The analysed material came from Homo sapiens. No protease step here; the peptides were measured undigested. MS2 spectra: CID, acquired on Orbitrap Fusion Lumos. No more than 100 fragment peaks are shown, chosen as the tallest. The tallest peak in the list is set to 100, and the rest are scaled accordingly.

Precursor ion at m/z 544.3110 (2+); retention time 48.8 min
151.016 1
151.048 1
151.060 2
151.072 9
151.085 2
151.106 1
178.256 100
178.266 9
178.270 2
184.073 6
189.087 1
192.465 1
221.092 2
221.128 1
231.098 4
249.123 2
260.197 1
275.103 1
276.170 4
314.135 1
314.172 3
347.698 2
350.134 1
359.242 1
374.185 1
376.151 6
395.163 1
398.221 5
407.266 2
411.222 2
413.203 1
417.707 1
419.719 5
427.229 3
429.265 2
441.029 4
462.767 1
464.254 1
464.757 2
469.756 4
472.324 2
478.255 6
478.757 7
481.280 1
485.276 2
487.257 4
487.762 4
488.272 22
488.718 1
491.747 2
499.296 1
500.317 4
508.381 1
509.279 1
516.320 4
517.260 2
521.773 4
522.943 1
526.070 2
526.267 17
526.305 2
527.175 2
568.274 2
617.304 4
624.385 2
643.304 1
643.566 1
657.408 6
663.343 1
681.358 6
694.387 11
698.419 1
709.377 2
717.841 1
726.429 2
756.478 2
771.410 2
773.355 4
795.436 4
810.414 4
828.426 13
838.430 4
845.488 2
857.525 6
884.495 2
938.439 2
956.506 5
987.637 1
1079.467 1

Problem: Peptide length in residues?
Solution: Peptide length = 9 residues.

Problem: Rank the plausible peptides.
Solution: TETVHIFKL
ID confidence: very high
Competing matches: n/a

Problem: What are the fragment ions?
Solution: 231.098 (b2), 260.197 (y2), 314.135 (b3-18), 407.266 (y3), 413.203 (b4-18), 429.265 (y7^2), 469.756 (b8-18^2), 485.276 (y8-17^2), 568.274 (b5), 657.408 (y5), 663.343 (b6-18), 681.358 (b6), 756.478 (y6), 810.414 (b7-18), 828.426 (b7), 857.525 (y7)

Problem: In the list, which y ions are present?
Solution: y2, y3, y5, y6 and y7.